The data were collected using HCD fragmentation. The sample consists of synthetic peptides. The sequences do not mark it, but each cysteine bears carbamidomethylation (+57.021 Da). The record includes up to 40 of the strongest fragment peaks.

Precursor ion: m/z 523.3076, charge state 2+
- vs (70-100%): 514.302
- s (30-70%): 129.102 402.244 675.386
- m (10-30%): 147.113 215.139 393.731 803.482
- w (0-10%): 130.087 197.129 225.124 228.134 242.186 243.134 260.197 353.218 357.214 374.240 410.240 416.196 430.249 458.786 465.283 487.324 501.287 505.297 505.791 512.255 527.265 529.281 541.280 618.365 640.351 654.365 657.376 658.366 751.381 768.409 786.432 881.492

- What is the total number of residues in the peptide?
  Peptide length = 9 residues.

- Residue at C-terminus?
  Lysine (K).

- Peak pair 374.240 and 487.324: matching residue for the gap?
  Observed difference: 113.084. Matching residue: leucine or isoleucine (L/I). Residue mass: 113.084.

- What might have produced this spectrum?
  ELKGMLNLK (very high)

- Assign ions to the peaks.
  y1 = 147.113, y2 = 260.197, y3 = 374.240, y4 = 487.324, y5 = 618.365, y6 = 675.386, y7 = 803.482, y7(2+) = 402.244, y8(2+) = 458.786, b2 = 243.134, y1-18 = 129.102, y1-17 = 130.087, y2-18 = 242.186, y3-17 = 357.214, y6-17 = 658.366, y7-17(2+) = 393.731, b2-18 = 225.124, b3-18 = 353.218, b4-18 = 410.240, b5-18 = 541.280, b6-18 = 654.365, b7-18 = 768.409, b8-18 = 881.492, a2 = 215.139, precursor-18(2+) = 514.302, LN internal = 228.134, GMLN internal = 416.196, LKGM internal = 430.249

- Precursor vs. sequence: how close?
  A theoretical m/z of 523.3074 puts the error at +0.5 ppm.